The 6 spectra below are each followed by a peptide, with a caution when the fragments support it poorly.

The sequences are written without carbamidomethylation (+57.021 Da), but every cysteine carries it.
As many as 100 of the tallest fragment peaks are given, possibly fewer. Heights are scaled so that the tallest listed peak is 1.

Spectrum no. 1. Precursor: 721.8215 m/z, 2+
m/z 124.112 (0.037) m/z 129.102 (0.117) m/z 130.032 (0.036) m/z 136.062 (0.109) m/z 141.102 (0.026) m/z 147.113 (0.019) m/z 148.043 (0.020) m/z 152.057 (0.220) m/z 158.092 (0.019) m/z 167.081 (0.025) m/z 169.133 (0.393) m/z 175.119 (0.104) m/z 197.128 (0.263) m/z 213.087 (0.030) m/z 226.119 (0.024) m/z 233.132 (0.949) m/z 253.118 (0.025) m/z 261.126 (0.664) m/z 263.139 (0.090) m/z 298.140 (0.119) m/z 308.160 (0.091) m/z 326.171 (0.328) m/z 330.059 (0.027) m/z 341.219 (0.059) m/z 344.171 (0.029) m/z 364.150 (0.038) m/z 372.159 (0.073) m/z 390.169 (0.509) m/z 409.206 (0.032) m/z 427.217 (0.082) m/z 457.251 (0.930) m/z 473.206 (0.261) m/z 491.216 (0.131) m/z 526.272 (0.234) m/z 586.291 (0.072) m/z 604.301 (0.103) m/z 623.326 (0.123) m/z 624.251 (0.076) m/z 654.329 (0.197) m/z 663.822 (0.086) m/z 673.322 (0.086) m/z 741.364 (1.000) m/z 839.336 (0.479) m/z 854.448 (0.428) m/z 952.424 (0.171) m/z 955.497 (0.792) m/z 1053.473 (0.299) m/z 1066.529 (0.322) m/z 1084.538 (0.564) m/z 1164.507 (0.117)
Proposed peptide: M(+15.99)LETLSQS(+79.97)PQGR
Est. probability: 99%
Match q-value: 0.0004
Source protein: Poly(rC)-binding protein 1 (PCBP1, Q15365)
Protein's organism: Homo sapiens
Neutral mass: 1441.628 Da
Order taken from the database: M1-L2, S6-Q7, P9-G11
Peak assignments: 741.364 is y7-H3PO4, 233.132 is a2, 457.251 is y4, 955.497 is y9-H3PO4, 261.126 is b2, 1084.538 is y10-H3PO4, 390.169 is b3, 839.336 is y7, 854.448 is y8-H3PO4, 326.171 is b3-CH4SO, 1053.473 is y9, 197.128 is b2-CH4SO, 473.206 is b4-H2O, 526.272 is y5-H3PO4, 654.329 is y6-H3PO4, 952.424 is y8, 491.216 is b4, 1164.507 is y10-H2O, 175.119 is y1, 604.301 is b5, 673.322 is b6-H2O, 427.217 is b4-CH4SO, 624.251 is y5, 372.159 is b3-H2O, 586.291 is b5-H2O, 226.119 is int(PQ), 158.092 is y1-NH3

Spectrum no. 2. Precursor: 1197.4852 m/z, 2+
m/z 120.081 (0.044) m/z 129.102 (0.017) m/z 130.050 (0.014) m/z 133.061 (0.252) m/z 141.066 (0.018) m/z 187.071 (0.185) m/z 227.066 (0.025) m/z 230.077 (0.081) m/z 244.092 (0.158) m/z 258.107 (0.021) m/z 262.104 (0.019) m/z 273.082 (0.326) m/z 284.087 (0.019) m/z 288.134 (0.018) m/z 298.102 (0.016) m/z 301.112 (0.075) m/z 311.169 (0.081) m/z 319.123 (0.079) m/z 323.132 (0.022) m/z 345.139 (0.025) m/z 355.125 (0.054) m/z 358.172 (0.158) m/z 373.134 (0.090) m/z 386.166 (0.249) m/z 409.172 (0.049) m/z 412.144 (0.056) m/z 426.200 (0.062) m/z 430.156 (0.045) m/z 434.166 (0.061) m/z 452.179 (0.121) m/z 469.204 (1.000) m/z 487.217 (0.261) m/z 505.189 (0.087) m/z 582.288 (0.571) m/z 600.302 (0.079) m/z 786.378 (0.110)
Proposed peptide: (+43.01)-DNLTLWTSENQGDEGDAGEGEN
Est. probability: 40%
Also possible: anything else, 60%
Neutral mass: 2392.956 Da
Peak assignments: 469.204 is b4-H2O, 582.288 is b5-H2O, 273.082 is b2, 487.217 is b4, 133.061 is y1, 386.166 is b3, 187.071 is int(EG), 244.092 is y2-H2O, 358.172 is a3, 786.378 is b6, 373.134 is int(EGDA), 505.189 is y5, 319.123 is y3, 600.302 is b5, 301.112 is y3-H2O, 430.156 is y4-H2O, 258.107 is int(AGE), 262.104 is y2, 288.134 is int(WT)

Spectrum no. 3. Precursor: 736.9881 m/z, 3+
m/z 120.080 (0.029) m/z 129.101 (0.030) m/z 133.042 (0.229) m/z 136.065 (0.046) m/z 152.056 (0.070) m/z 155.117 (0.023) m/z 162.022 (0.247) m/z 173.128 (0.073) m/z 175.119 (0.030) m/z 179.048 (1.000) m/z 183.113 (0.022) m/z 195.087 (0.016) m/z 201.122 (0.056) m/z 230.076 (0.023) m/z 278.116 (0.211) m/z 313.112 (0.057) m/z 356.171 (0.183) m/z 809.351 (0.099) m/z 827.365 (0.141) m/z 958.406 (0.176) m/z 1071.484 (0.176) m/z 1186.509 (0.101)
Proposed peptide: FAHPADSTMIDTNDNTVTVC
Est. probability: 90%
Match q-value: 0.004
Source protein: Muscleblind-like protein 1 (MBNL1, Q9NR56)
Protein's organism: Homo sapiens
Neutral mass: 2207.942 Da
Order taken from the database: F1-H3, P4-T8, T12-T18
Peak assignments: 179.048 is y1, 133.042 is C(cam) immonium, 278.116 is y2, 356.171 is b3, 958.406 is b9, 1071.484 is b10, 827.365 is b8, 1186.509 is b11, 809.351 is b8-H2O, 173.128 is int(TV-CO), 201.122 is int(TV), 120.080 is F immonium, 230.076 is int(ND), 183.113 is int(TV-H2O)

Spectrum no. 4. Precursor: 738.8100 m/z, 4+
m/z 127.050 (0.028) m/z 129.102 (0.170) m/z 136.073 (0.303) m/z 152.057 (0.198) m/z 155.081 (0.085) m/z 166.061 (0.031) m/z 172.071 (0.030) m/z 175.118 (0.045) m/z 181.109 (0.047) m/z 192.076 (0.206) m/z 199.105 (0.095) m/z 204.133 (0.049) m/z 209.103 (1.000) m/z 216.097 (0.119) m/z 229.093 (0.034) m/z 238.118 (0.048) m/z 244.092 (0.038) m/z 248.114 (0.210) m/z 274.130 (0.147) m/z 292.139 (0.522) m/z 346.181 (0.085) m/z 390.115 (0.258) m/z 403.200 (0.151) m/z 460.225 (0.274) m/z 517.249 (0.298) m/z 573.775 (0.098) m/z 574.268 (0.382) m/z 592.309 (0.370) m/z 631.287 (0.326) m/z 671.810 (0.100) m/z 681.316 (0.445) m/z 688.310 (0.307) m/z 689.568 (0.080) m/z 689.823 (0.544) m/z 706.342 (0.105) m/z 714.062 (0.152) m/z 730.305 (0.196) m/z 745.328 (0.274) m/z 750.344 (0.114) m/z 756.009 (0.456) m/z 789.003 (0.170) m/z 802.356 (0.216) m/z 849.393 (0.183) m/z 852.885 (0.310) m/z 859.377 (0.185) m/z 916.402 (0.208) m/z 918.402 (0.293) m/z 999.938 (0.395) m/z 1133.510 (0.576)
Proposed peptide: AHT(+79.97)PTPGIYMGRPTHS(+79.97)GGGGGGGGGGGGGGGGR via the M+1 peak
Est. probability: 75%
Also possible: AHT(+79.97)PTPGIYMGRPT(+79.97)HSGGGGGGGGGGGGGGGGR via the M+1 peak, 20%
Too few site-determining ions to place the modification firmly.
Source protein: Transformer-2 protein homolog alpha (TRA2A, Q13595)
Protein's organism: Homo sapiens
Neutral mass: 2951.211 Da (M+1 peak)
Peak assignments, assuming the first: 209.103 is b2, 1133.510 is y28-H3PO4^2, 292.139 is b3-H3PO4, 999.938 is y25-H3PO4^2, 574.268 is y8, 631.287 is y9, 852.885 is y23-H3PO4^2, 688.310 is y10, 517.249 is y7, 918.402 is y24-H3PO4^2, 460.225 is y6, 745.328 is y11, 390.115 is b3, 802.356 is y12, 916.402 is y14, 859.377 is y13, 849.393 is b15^2, 714.062 is precursor-H3PO4^4, 403.200 is y5, 199.105 is int(PT), 346.181 is y4, 155.081 is int(PG), 181.109 is a2, 175.118 is y1, 244.092 is b4^2, 229.093 is int(GGGG), 172.071 is int(GGG)

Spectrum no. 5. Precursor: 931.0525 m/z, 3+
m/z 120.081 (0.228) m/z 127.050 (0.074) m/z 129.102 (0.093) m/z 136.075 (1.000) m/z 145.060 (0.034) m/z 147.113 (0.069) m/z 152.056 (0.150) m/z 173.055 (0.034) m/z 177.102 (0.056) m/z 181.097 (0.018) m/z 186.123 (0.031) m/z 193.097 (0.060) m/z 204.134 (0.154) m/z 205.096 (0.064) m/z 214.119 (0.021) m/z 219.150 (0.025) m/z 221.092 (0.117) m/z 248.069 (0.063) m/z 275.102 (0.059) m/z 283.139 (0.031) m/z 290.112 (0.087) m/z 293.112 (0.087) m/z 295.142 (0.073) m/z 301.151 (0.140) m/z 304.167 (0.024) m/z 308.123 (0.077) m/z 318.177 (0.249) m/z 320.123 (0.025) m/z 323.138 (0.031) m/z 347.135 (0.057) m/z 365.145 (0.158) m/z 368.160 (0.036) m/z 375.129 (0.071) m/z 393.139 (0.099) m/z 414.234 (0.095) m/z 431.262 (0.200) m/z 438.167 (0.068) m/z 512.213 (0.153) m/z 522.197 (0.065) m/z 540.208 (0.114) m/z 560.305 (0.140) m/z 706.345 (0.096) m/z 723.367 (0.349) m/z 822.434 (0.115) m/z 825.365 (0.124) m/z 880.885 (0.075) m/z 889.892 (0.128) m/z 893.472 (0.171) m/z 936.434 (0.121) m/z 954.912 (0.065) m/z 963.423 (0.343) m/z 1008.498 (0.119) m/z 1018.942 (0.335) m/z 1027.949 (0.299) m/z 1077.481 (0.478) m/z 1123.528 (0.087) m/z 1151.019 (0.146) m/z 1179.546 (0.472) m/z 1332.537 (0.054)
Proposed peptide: NGYGFVEFEDS(+79.97)RDADDAVYELNGK via the M+1 peak
Est. probability: 90%
Source protein: Serine/arginine-rich splicing factor 6 (SRSF6, Q13247)
Protein's organism: Homo sapiens
Neutral mass: 2790.136 Da (M+1 peak)
Order taken from the database: N1-A14
Peak assignments: 136.075 is Y immonium, 1077.481 is y19-H3PO4^2, 723.367 is y6, 963.423 is y17-H3PO4^2, 1027.949 is y18-H3PO4^2, 318.177 is y3, 120.081 is F immonium, 431.262 is y4, 893.472 is y8, 204.134 is y2, 1151.019 is y20-H3PO4^2, 301.151 is y3-NH3, 560.305 is y5, 889.892 is y16-H3PO4^2, 825.365 is y15-H3PO4^2, 1008.498 is y9, 221.092 is int(GY), 822.434 is y7, 706.345 is y6-NH3, 414.234 is y4-NH3, 129.102 is y1-H2O, 1123.528 is y10, 293.112 is int(YE), 375.129 is b4-NH3, 147.113 is y1, 522.197 is b5-NH3, 205.096 is int(GF), 193.097 is int(GY-CO), 275.102 is int(YE-H2O), 177.102 is int(GF-CO), 368.160 is int(YGF), 186.123 is y2-H2O, 304.167 is int(GFV)

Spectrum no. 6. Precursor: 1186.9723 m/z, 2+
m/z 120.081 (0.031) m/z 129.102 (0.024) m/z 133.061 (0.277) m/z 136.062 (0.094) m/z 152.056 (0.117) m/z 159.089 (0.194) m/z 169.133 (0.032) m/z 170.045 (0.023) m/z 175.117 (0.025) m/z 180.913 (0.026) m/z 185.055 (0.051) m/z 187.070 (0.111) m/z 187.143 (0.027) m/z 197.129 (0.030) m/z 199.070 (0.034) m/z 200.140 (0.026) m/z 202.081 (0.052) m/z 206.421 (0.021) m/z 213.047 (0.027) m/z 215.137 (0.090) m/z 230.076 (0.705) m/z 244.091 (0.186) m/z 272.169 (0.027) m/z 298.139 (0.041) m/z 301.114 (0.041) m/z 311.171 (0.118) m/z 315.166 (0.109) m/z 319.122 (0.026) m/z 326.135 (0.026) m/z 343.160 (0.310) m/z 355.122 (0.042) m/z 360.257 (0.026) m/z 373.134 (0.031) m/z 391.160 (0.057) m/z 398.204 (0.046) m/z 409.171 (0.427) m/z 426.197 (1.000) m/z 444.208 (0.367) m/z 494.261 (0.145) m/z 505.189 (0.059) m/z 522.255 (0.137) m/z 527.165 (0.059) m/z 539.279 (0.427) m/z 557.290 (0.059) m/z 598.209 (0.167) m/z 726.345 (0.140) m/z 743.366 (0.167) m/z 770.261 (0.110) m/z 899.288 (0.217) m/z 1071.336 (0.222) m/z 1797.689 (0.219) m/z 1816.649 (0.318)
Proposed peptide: DNLTLWTSENQGDEGDAGEGEN with a sodium ion in place of a proton (+21.982 Da); the site is not settled
Est. probability: 90%
Source protein: 14-3-3 protein beta/alpha (YWHAB, P31946)
Protein's organism: Homo sapiens
Neutral mass: 2371.930 Da
Peak assignments: 426.197 is b4-H2O, 230.076 is b2, 539.279 is b5-H2O, 444.208 is b4, 1816.649 is y17, 343.160 is b3, 133.061 is y1, 1071.336 is y11, 899.288 is y9, 159.089 is W immonium, 244.091 is y2-H2O, 743.366 is b6, 598.209 is y6, 726.345 is b6-NH3, 187.070 is int(EG), 770.261 is y8, 315.166 is a3, 215.137 is int(LT), 557.290 is b5, 527.165 is y5, 202.081 is a2, 301.114 is y3-H2O, 373.134 is int(EGDA), 197.129 is int(LT-H2O), 213.047 is b2-NH3, 187.143 is int(LT-CO), 326.135 is b3-NH3, 319.122 is y3

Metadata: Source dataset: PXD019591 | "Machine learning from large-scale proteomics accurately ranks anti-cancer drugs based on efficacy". The analysed material came from Homo sapiens. Urea lysis, trypsin digestion, Oasis HLB desalting, TiO2 phosphopeptide enrichment; LC-MS/MS on Dionex UltiMate 3000 with Q Exactive Plus, 60 min gradient, data-dependent HCD acquisition. The protease used was trypsin. The instrument used was Q Exactive Plus.